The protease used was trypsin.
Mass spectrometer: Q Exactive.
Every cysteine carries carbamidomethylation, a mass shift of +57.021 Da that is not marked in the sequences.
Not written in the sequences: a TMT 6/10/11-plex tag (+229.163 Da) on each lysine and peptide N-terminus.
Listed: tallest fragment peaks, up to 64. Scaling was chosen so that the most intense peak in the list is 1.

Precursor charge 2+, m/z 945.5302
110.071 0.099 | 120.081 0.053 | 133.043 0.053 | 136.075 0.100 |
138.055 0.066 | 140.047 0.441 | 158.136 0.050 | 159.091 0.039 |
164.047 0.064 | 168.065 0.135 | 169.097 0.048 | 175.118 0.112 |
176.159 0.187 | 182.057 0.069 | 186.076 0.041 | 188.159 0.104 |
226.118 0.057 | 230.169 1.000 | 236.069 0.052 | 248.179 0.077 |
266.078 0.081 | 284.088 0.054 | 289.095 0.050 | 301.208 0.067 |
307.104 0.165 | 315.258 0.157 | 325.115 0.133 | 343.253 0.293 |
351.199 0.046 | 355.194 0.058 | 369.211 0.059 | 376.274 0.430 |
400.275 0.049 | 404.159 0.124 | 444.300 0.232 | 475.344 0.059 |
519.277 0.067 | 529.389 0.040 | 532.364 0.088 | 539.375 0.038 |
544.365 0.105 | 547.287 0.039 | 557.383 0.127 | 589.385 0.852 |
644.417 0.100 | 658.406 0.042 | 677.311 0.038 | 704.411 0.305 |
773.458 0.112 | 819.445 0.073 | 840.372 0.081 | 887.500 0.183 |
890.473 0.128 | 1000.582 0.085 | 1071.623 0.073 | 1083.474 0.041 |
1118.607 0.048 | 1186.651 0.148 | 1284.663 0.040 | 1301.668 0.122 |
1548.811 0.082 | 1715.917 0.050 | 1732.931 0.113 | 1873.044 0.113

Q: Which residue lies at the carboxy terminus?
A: K (lysine).

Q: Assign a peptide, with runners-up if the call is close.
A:
1. LTLSENIADN[+0.9840]GGVK | 0.99

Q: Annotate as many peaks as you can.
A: 230.17 [tag ion], 589.39 [y4], 376.27 [y1], 704.41 [y5], 343.25 [b1], 444.30 [b2], 887.50 [b6], 315.26 [a1], 1186.65 [b9], 890.47 [y7], 557.38 [b3], 1301.67 [b10], 773.46 [b5], 644.42 [b4], 532.36 [y3], 1000.58 [b7], 819.45 [y6], 1071.62 [b8], 475.34 [y2], 529.39 [a3], 1284.66 [b10-NH3], 539.38 [b3-H2O]

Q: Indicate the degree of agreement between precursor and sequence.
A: Using the theoretical m/z of 945.5329, one obtains an error of -2.8 ppm.

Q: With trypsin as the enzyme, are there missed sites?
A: It has none.